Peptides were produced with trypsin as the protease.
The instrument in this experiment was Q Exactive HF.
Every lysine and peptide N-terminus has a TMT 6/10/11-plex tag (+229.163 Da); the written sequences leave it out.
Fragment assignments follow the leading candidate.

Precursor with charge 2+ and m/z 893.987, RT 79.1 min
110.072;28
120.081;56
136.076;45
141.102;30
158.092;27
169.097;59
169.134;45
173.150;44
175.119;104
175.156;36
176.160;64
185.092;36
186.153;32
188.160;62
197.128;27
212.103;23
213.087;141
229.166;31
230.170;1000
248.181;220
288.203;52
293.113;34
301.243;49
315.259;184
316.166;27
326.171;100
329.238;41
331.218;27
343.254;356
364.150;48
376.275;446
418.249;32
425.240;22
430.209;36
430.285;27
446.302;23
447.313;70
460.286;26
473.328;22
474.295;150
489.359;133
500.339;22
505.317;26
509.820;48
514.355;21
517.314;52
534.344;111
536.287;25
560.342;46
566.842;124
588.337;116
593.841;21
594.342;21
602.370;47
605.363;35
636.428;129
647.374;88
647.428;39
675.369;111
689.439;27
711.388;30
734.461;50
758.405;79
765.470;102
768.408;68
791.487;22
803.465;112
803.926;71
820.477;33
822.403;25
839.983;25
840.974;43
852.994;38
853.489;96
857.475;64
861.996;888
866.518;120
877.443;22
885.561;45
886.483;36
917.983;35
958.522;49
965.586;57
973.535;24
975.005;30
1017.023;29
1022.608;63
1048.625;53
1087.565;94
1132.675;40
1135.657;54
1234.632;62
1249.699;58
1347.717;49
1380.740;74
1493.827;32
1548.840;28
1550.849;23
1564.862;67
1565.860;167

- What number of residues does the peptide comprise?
  The peptide has 11 residues.

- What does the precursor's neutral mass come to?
  Taking the proton mass 1.00728 off the m/z and then multiplying by 2 gives 1785.959 Da.

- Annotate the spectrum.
  376.275 = y1, 489.359 = y2, 636.428 = y3, 765.470 = y4, 866.518 = y5, 965.586 = y6, 343.254 = b1, 474.295 = b2, 588.337 = b3, 675.369 = b4, 822.403 = b5, 1048.625 = y7-CH4SO, 1135.657 = y8-CH4SO, 1249.699 = y9-CH4SO, 1380.740 = y10-CH4SO, 758.405 = b5-CH4SO, 857.475 = b6-CH4SO, 958.522 = b7-CH4SO, 1087.565 = b8-CH4SO, 1234.632 = b9-CH4SO, 1347.717 = b10-CH4SO, 315.259 = a1, 446.302 = a2, 560.342 = a3, 647.374 = a4, 861.996 = precursor-CH4SO(2+), 120.081 = Imm-F, 230.170 = cleaved tag

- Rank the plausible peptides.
  LMNSM[Oxidation]VTEFLK (very high, 99%)

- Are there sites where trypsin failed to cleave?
  No.

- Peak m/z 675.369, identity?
  Peak at m/z 675.369, assigned b4: the first 4 residues (LMNS), charge 1+.

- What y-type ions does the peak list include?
  y1, y2, y3, y4, y5 and y6.

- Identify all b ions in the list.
  b1, b2, b3, b4 and b5.